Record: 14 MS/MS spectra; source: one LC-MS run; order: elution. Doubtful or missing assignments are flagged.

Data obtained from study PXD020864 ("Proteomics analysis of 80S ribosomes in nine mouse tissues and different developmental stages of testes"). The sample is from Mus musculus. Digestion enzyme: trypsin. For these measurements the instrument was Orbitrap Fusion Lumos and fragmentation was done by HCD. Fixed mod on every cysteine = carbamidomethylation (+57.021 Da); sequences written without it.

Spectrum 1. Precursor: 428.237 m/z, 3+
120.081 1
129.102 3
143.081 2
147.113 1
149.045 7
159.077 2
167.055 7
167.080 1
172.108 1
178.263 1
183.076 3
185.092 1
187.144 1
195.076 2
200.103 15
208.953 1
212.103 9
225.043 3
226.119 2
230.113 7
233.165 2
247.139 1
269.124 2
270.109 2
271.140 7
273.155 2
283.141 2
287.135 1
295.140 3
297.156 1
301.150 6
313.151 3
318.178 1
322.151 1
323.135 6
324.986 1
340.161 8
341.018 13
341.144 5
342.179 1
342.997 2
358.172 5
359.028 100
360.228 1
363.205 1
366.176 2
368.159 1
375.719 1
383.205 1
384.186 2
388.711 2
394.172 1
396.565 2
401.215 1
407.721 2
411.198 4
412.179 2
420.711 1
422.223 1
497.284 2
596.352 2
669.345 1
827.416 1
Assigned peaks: 129.102 (y1-H2O) | 147.113 (y1) | 187.144 (a2) | 669.345 (y5) | 827.416 (y7)
Ranking:
1) ITQLSAPHCKK, good, 90%
Calculated mass: 1281.6863 Da

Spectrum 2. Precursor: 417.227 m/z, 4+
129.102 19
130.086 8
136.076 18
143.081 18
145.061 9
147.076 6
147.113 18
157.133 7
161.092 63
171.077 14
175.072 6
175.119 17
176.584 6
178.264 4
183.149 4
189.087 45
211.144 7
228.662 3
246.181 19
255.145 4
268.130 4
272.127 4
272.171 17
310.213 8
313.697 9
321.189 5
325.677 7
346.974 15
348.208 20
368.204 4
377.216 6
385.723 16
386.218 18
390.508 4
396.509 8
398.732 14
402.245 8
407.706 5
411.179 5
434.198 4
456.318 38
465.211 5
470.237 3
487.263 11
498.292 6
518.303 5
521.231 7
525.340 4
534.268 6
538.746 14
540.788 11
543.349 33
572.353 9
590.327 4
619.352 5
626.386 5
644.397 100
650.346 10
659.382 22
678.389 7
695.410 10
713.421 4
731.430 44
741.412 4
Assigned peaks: 175.119 (y1) | 255.145 (y2-NH3) | 272.171 (y2) | 368.204 (y3-H2O) | 386.218 (y3) | 470.237 (y4-NH3) | 487.263 (y4) | 540.788 (b9²⁺) | 590.327 (b10²⁺) | 619.352 (b5-NH3)
Ranking:
1) IKEHKESLDVTNPR, good, 90%
Calculated mass: 1664.8846 Da
Another precursor seems to contribute: TSTSPIVK, 2+, precursor 416.74. Ions: 147.113 (y1) | 189.087 (b2) | 246.181 (y2) | 456.318 (y4) | 543.349 (y5) | 644.397 (y6) | 731.430 (y7)

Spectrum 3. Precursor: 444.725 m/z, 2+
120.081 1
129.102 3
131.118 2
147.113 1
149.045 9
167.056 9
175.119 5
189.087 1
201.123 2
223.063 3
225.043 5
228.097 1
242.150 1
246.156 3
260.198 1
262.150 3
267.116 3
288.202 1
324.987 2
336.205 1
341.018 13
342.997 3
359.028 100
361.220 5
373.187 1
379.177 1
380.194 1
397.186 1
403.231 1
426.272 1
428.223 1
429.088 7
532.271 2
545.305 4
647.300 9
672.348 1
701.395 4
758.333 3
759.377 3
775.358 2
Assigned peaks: 175.119 (y1) | 242.150 (b2) | 379.177 (y6-H2O²⁺) | 403.231 (y3) | 532.271 (y4) | 647.300 (y5) | 758.333 (y6-NH3) | 775.358 (y6)
Ranking:
1) LQDEIDR, good, 90%
Calculated mass: 887.4349 Da

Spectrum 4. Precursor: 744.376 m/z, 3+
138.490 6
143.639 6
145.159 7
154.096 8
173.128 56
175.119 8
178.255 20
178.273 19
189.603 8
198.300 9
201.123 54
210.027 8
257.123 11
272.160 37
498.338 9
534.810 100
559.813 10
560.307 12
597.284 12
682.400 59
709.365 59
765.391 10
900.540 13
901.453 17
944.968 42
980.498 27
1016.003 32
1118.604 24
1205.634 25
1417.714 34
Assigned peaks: 173.128 (a2) | 175.119 (y1) | 201.123 (b2) | 257.123 (int. QQ) | 272.160 (b3) | 559.813 (y11²⁺) | 682.400 (y6) | 709.365 (y14²⁺) | 901.453 (y18²⁺) | 944.968 (y19²⁺) | 980.498 (y20²⁺) | 1016.003 (y21²⁺) | 1118.604 (y11) | 1205.634 (y12) | 1417.714 (y14)
Ranking:
1) SLAASGAQQPDSPGGPQPPGQKR, good, 90%
Calculated mass: 2230.1091 Da

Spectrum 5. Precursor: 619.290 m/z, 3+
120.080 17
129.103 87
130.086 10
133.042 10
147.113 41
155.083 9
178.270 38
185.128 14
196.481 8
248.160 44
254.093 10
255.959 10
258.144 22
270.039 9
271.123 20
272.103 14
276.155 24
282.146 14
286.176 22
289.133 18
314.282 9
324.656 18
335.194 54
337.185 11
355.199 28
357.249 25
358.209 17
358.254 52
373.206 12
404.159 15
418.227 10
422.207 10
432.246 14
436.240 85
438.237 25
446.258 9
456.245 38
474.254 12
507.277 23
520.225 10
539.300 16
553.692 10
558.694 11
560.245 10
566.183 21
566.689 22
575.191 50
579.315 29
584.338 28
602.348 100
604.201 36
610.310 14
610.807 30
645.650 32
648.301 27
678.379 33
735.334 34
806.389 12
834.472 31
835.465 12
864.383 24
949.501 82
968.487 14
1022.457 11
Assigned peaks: 120.080 (imm F) | 129.103 (y1-H2O) | 130.086 (y1-NH3) | 147.113 (y1) | 324.656 (y6²⁺) | 422.207 (y4) | 648.301 (y6) | 735.334 (y7) | 864.383 (y8) | 1022.457 (y10)
Ranking:
1) KMKPDFSSAESPEMSGK, good, 90%
Calculated mass: 1854.8492 Da
Another precursor seems to contribute: CKDGVVFGVEK, 2+, precursor 619.32. Ions: 276.155 (y2) | 289.133 (b2) | 404.159 (b3) | 432.246 (y4) | 579.315 (y5) | 678.379 (y6) | 806.389 (b7) | 834.472 (y8) | 949.501 (y9)

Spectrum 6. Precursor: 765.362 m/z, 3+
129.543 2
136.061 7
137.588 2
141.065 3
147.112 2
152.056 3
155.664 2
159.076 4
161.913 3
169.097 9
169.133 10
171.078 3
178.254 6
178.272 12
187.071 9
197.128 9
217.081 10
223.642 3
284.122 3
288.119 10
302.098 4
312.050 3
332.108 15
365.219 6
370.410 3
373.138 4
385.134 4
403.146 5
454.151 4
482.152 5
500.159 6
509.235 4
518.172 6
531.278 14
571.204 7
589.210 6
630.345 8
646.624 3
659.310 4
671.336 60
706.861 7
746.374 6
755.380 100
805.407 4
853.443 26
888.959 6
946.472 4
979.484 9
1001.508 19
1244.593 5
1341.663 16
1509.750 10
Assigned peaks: 147.112 (y1) | 159.076 (a2) | 169.097 (int. AP) | 169.133 (int. PV-CO) | 187.071 (b2) | 197.128 (int. PV) | 217.081 (int. DT) | 284.122 (int. DAP) | 288.119 (b3) | 302.098 (int. DDA) | 332.108 (int. DTD) | 365.219 (int. APVP) | 385.134 (b4-H2O) | 403.146 (b4) | 500.159 (b5-H2O) | 509.235 (int. PAPAGD) | 518.172 (b5) | 531.278 (y5) | 571.204 (b6-H2O) | 589.210 (b6) | 630.345 (y6) | 671.336 (y13²⁺) | 706.861 (y14²⁺) | 746.374 (y15-H2O²⁺) | 755.380 (y15²⁺) | 853.443 (y17²⁺) | 888.959 (y18²⁺) | 946.472 (y19²⁺) | 1341.663 (y13) | 1509.750 (y15)
Ranking:
1) ADTDDAPVPAPAGDQKDVPASEK, firm, 99%
Calculated mass: 2293.0710 Da

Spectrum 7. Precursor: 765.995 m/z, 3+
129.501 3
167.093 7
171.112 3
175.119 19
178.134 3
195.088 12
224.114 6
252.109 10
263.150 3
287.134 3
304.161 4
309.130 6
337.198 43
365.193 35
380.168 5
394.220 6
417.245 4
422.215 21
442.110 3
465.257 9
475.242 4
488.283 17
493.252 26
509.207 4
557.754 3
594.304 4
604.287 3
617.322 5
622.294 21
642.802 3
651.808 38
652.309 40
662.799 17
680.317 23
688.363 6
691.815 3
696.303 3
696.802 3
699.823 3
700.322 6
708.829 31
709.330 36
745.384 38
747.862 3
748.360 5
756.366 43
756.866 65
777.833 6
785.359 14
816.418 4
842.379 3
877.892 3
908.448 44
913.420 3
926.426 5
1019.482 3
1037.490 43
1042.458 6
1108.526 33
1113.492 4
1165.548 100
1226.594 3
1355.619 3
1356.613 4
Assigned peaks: 175.119 (y1) | 287.134 (y5-H2O²⁺) | 696.303 (y12²⁺) | 696.802 (y12²⁺ isotope) | 777.833 (y13²⁺) | 816.418 (y7) | 877.892 (y15²⁺) | 926.426 (y16²⁺)
Ranking:
1) EGEEPTVYSDDEEPKDETAR, good, 90%
Calculated mass: 2294.9663 Da

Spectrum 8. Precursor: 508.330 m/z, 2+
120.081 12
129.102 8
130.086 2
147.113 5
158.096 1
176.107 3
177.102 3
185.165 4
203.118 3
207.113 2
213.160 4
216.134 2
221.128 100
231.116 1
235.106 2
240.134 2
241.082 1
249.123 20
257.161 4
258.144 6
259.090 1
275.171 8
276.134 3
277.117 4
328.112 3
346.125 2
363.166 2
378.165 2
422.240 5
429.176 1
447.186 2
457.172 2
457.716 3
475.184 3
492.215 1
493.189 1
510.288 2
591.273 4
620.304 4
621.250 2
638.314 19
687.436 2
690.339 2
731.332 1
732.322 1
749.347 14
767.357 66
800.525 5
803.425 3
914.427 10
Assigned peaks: 129.102 (y1-H2O) | 130.086 (y1-NH3) | 147.113 (y1) | 216.134 (b2) | 687.436 (y6) | 800.525 (y7)
Ranking:
1) SKLNVLTLK, good, 90%
Calculated mass: 1014.6437 Da
Another precursor seems to contribute: TFEESFQK, 2+, precursor 508.24. Ions: 249.123 (b2) | 275.171 (y2) | 378.165 (b3) | 422.240 (y3) | 638.314 (y5) | 767.357 (y6) | 914.427 (y7)

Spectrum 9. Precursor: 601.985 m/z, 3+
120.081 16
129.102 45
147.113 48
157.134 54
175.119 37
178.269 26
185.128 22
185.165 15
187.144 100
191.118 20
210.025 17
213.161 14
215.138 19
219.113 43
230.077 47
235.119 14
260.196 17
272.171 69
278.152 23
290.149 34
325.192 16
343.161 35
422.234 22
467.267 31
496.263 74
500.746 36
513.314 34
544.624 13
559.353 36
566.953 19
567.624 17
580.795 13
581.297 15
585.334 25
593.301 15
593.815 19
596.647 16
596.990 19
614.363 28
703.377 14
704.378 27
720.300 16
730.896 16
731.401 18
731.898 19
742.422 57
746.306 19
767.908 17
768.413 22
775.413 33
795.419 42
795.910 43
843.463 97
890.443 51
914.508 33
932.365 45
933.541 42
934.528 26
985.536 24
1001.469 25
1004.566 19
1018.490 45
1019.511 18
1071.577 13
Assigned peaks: 175.119 (y1) | 230.077 (b2) | 343.161 (b3) | 422.234 (y7²⁺) | 496.263 (y4) | 703.377 (b12²⁺) | 731.401 (y12²⁺) | 731.898 (y12²⁺ isotope) | 843.463 (y7) | 1071.577 (y9)
Ranking:
1) NDIYVKVEPHLPSHR, firm, 99%
Calculated mass: 1802.9428 Da

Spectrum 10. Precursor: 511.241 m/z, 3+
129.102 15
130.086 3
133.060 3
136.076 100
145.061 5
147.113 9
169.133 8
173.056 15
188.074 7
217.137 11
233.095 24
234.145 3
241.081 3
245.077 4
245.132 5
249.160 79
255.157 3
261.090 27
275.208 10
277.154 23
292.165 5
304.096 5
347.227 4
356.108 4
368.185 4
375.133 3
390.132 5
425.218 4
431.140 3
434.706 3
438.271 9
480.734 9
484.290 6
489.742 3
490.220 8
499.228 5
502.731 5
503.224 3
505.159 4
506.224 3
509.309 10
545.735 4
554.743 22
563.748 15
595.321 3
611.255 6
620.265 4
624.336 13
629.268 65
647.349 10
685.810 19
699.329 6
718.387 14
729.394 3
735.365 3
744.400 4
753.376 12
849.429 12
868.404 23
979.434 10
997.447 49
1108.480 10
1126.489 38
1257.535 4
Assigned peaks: 129.102 (y1-H2O) | 130.086 (y1-NH3) | 136.076 (imm Y) | 147.113 (y1) | 275.208 (y2) | 368.185 (y6²⁺) | 490.220 (b9-H2O²⁺) | 499.228 (b9²⁺) | 554.743 (b10-H2O²⁺) | 563.748 (b10²⁺) | 620.265 (b11-H2O²⁺) | 629.268 (b11²⁺) | 735.365 (y6) | 979.434 (b9-H2O) | 997.447 (b9) | 1108.480 (b10-H2O) | 1126.489 (b10) | 1257.535 (b11)
Ranking:
1) SKYEM(ox)AAEAEMKK, fair, 65%

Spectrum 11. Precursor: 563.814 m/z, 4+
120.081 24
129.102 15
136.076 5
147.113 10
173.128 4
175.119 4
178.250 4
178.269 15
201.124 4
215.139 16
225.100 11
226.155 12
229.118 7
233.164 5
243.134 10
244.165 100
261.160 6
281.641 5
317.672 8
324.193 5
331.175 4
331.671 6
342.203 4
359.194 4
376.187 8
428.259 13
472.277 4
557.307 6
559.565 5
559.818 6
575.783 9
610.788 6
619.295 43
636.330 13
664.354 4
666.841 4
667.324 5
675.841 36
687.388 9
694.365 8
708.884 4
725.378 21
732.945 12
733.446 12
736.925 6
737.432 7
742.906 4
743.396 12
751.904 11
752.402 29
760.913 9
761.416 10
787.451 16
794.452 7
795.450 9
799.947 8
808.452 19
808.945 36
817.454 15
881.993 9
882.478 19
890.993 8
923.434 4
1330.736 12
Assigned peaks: 120.081 (b2-H2O²⁺) | 129.102 (y1-H2O) | 147.113 (y1) | 173.128 (int. VT-CO) | 201.124 (int. VT) | 226.155 (y2-H2O) | 229.118 (int. EV) | 233.164 (int. IF-CO) | 244.165 (y2) | 261.160 (int. IF) | 281.641 (b5-H2O²⁺) | 331.175 (b6-H2O²⁺) | 331.671 (b6-NH3²⁺) | 359.194 (y3) | 376.187 (int. FLD) | 472.277 (y4) | 559.565 (precursor-NH3⁴⁺) | 559.818 (precursor-NH3⁴⁺ isotope) | 687.388 (y12²⁺) | 708.884 (b13-NH3²⁺) | 736.925 (y13²⁺) | 737.432 (y13²⁺ isotope) | 751.904 (b14-H2O²⁺) | 752.402 (b14-NH3²⁺) | 760.913 (b14²⁺) | 761.416 (b14²⁺ isotope) | 787.451 (y14²⁺) | 808.452 (b15-H2O²⁺) | 808.945 (b15-NH3²⁺) | 817.454 (b15²⁺) | 881.993 (b16-H2O²⁺) | 882.478 (b16-NH3²⁺) | 890.993 (b16²⁺)
Ranking:
1) QKGHEVTVLRPSTSIFLDPK, good, 90%
Calculated mass: 2251.2325 Da
Another precursor seems to contribute: ELVLSNNDLHEPGVR, 3+, precursor 564.63. Ions: 175.119 (y1) | 243.134 (b2) | 342.203 (b3) | 428.259 (y4) | 557.307 (y5) | 694.365 (y6)

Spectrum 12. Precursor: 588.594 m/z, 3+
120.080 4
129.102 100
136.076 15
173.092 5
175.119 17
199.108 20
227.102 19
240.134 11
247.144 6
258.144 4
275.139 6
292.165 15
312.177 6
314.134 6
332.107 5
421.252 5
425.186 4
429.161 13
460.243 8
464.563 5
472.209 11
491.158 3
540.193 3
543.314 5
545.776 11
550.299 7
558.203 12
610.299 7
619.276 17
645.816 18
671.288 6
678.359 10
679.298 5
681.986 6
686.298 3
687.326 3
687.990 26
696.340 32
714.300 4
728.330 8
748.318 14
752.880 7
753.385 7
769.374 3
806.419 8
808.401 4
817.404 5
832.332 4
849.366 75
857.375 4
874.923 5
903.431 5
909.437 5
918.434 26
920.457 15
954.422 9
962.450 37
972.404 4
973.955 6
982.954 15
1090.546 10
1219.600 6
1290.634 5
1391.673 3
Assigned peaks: 120.080 (imm F) | 136.076 (imm Y) | 175.119 (y1) | 199.108 (b2-NH3) | 679.298 (b6) | 728.330 (y5) | 857.375 (y6) | 954.422 (y7)
Ranking:
1) KSGYQDMPEYENFR, good, 90%
Calculated mass: 1762.7621 Da

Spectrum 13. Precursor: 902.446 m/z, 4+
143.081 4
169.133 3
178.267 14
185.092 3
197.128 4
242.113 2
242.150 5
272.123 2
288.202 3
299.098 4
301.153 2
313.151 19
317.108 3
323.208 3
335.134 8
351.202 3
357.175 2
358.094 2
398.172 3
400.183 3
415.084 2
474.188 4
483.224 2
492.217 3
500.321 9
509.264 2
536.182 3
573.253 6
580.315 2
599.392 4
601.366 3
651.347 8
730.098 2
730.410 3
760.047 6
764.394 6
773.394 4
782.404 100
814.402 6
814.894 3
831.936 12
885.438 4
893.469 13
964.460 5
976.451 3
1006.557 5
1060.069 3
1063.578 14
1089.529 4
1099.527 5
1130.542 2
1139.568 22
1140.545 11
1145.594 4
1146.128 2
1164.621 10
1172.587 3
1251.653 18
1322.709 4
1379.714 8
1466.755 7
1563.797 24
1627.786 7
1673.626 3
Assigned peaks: 242.150 (b2) | 357.175 (b3) | 500.321 (y4) | 599.392 (y5) | 760.047 (y23³⁺) | 814.402 (y15²⁺) | 885.438 (y17²⁺) | 964.460 (y19²⁺) | 1099.527 (b11) | 1130.542 (y23-H2O²⁺) | 1139.568 (y23²⁺) | 1172.587 (y10) | 1627.786 (y15)
Ranking:
1) IQDVGLMPMGGMVPGPVSAAAPASEAAEEEDVPKQK, good, 90%
Calculated mass: 3605.7416 Da
Another precursor seems to contribute: AAVPSGASTGIYEALELR, 2+, precursor 902.98. Ions: 143.081 (b2) | 288.202 (y2) | 601.366 (y5) | 730.410 (y6) | 1006.557 (y8) | 1063.578 (y9) | 1322.709 (y12) | 1379.714 (y13) | 1466.755 (y14) | 1563.797 (y15)

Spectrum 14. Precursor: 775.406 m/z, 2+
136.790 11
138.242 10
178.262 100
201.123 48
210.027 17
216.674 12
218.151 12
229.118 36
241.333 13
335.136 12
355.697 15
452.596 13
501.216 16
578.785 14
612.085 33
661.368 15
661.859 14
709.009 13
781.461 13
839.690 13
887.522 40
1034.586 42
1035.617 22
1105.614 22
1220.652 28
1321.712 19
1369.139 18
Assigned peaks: 201.123 (a2) | 218.151 (y2) | 229.118 (b2) | 887.522 (y8) | 1034.586 (y9) | 1105.614 (y10) | 1220.652 (y11) | 1321.712 (y12)
Ranking:
1) DLTDAFLAEVEKAK, good, 90%
Calculated mass: 1548.8035 Da